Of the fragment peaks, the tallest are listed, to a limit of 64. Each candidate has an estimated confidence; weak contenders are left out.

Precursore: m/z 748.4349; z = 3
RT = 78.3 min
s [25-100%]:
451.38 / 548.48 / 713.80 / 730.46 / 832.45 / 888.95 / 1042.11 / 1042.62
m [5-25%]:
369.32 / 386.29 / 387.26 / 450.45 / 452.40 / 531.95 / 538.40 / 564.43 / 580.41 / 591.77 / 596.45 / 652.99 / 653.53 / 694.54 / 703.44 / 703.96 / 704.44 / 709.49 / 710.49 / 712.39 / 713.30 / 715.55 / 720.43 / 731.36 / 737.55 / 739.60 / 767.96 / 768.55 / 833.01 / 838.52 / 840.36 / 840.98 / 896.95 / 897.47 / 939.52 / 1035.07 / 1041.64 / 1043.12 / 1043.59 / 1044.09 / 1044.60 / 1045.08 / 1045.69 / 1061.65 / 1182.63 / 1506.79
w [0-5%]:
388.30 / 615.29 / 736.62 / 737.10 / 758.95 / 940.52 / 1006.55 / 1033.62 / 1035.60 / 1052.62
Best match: [TMTpro]-K[TMTpro]PVEELTEEEK[TMTpro]
Posterior probability: 99%
Mods: a TMTpro tag on the N-terminus, a TMTpro tag on K1 and a TMTpro tag on K11
Monoisotopic mass: 2242.2878 Da
Error: -2.2 ppm
Bonds covered: 8 of 10
Source protein: Small ribosomal subunit protein uS7m (MRPS7, Q9Y2R9)
Protein's organism: Homo sapiens
Neutral mass: 2242.283 Da
Matched peaks: 369.32 -> b1++, 451.38 -> y1, 452.40 -> y1 iso1, 531.95 -> b4++, 580.41 -> y2, 591.77 -> y7++, 596.45 -> b5++, 652.99 -> b6++, 694.54 -> b7-H2O++, 703.44 -> b7++, 709.49 -> y3, 710.49 -> y3 iso1, 737.55 -> b1, 758.95 -> b8-H2O++, 767.96 -> b8++, 832.45 -> b9++, 838.52 -> y4, 897.47 -> b10++, 939.52 -> y5, 940.52 -> y5 iso1, 1035.60 -> y6-NH3, 1044.60 -> b4-H2O, 1052.62 -> y6, 1506.79 -> y10

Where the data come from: The origin of the sample is Homo sapiens. Sample details: material: cultured cells; mixed conditions: mesothelioma patient-derived cell lines 7T, 8T, 13T and healthy primary control cells. The protein sample was treated with trypsin for digestion. Fragmentation by CID; spectra measured on Orbitrap Fusion Lumos. Fragment masses are of low resolution, good to about 0.5 m/z.